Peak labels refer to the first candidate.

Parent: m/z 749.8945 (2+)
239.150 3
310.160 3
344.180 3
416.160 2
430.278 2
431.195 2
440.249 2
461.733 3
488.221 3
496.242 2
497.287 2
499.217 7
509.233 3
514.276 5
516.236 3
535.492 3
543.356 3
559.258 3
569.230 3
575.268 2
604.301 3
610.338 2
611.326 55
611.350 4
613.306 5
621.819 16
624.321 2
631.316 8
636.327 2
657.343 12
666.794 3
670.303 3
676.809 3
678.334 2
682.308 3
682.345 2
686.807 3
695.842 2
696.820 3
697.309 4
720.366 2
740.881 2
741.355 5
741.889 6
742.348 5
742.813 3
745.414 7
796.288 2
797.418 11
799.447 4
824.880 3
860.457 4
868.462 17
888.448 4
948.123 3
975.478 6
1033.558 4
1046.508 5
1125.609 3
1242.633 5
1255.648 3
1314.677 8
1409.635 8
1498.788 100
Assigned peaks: b3-H2O = 239.150 | y4 = 430.278 | y5 = 543.356 | y12-NH3++ = 613.306 | y12++ = 621.819 | y13++ = 657.343 | precursor-H2O++ = 740.881 | y7 = 745.414 | y8 = 860.457 | y9 = 975.478 | y10 = 1046.508 | y12 = 1242.633 | precursor = 1498.788
Likeliest peptide: GKAPVADDSDIAAIR - 95%
Chemical formula: C63H107N19O23; Precursor mass error: -2.8 ppm; Matched intensity: 40%; Cleavages seen: 8 of 14; Residues the ladder does not order: G1-K2, P4-V5, S9-D10, A12-R15
Apparently also in the isolation window: IMEGTVASVPPQGGR [z=2] - b4 = 431.195 | y5 = 514.276 | y6 = 611.326 | b6 = 631.316 | y9 = 868.462 | b9 = 888.448 | y12 = 1125.609

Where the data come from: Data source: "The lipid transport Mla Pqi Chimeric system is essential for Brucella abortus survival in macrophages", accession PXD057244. Organism: Brucella abortus. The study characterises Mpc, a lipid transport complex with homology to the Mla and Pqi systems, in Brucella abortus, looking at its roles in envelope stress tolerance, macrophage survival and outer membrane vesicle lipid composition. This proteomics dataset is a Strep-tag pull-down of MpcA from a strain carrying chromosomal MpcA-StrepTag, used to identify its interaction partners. Cells lysed with DDM buffer and sonicated; avidin blocking; MpcA-StrepTag affinity purification on MagStrep XT beads; FASP tryptic digestion; LC-MS/MS on a timsTOF Pro. Sample details: material: cell lysate; extract: Strep-tag affinity pull-down of MpcA (MagStrep XT beads). The digesting enzyme was trypsin. Tandem mass spectra were obtained on timsTOF Pro.